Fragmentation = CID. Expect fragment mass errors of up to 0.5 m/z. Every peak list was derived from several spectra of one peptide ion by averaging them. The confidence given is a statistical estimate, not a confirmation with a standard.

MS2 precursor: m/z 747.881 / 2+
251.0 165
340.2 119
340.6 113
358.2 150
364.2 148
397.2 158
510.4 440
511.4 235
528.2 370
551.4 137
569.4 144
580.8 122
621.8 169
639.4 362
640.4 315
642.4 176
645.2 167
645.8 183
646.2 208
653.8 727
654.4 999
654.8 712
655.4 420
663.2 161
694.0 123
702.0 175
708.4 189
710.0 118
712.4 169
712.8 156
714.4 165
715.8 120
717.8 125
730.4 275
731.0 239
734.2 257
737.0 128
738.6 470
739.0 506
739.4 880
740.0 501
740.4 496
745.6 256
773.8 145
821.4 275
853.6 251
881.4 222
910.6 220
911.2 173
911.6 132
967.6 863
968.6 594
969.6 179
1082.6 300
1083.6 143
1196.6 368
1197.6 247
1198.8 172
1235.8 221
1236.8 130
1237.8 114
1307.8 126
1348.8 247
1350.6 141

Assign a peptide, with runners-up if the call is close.
AVQNDGGDVELHLK (99%)

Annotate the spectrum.
397.2 -> y3, 510.4 -> y4, 528.2 -> b5, 639.4 -> y5, 642.4 -> b7, 712.4 -> y13(2+), 738.6 -> y6, 739.0 -> precursor-H2O(2+), 853.6 -> y7, 910.6 -> y8, 967.6 -> y9, 968.6 -> y9 iso1, 1082.6 -> y10, 1083.6 -> y10 iso1, 1196.6 -> y11, 1197.6 -> y11 iso1, 1348.8 -> b13

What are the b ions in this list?
b5, b7 and b13.

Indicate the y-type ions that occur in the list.
y3, y4, y5, y6, y7, y8, y9, y10, y11 and y13.

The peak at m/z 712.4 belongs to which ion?
Ion y13(2+) is the peak at m/z 712.4: the last 13 residues (VQNDGGDVELHLK), charge 2+.